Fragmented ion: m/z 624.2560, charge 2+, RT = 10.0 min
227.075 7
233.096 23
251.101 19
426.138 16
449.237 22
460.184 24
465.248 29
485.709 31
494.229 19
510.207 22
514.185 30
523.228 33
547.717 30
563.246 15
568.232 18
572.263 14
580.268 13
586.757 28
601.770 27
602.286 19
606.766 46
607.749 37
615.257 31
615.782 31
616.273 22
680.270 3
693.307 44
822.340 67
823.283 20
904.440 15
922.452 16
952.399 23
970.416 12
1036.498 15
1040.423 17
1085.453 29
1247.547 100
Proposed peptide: YDFEDENTSK (90%)
PTMs: none; Molecular formula: C53H74N12O23; Explained intensity: 21%; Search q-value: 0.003; Protein: Uncharacterized membrane protein YMR155W (YMR155W, Q03795); Residues: 285-294; Observed mass: 1246.497 Da; Order not shown by the fragments: Y1-F3, D5-E6, N7-K10
Fragment ions: 822.340 [y7], 693.307 [y6], 615.257 [prec-18(2+)], 952.399 [y8-17], 449.237 [y4], 251.101 [a2]

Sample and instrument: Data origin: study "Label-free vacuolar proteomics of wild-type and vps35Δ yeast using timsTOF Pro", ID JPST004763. Sample: Saccharomyces cerevisiae. Sample conditions: strain: BY4741; material: isolated vacuoles; genotype: wild type; time: stationary phase. The proteins had been digested by trypsin. Mass spectrometer: timsTOF Pro.